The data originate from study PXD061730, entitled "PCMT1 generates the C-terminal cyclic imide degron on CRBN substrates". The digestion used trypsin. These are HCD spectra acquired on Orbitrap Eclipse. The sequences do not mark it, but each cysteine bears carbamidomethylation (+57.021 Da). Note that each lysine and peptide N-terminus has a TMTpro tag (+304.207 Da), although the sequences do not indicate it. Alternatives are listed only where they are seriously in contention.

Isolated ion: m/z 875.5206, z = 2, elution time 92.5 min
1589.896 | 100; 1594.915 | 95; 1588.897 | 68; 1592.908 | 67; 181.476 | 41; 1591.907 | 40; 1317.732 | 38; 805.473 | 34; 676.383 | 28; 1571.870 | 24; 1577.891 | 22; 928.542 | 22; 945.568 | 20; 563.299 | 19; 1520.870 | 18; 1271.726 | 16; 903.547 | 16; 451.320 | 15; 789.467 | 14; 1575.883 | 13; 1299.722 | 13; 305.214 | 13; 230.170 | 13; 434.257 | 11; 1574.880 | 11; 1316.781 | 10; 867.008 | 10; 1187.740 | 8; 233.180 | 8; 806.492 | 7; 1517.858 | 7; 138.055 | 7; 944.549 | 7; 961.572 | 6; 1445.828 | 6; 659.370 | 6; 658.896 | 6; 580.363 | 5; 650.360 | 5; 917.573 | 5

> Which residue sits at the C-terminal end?
Lysine, i.e. K.

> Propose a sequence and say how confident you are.
EELLRPQEK, confident, 99%

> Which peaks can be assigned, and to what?
y1 +K (451.32) | y2 +E (580.36) | y4 +PQ (805.47) | y5 +R (961.57) | y7 +LL (1187.74) | y8 +E (1316.78) | y8²⁺ (658.90) | b1 +E (434.26) | b2 +E (563.30) | b3 +L (676.38) | b4 +L (789.47) | b5 +R (945.57) | b8 +PQE (1299.72) | b8²⁺ (650.36) | y5-NH3 (944.55) | b5-NH3 (928.54) | a5 (917.57) | a8 (1271.73) | precursor-NH3²⁺ (867.01) | whole tag (305.21)

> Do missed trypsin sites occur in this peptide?
None.

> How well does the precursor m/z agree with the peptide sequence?
Using the theoretical m/z of 875.5214, one obtains an error of -0.9 ppm.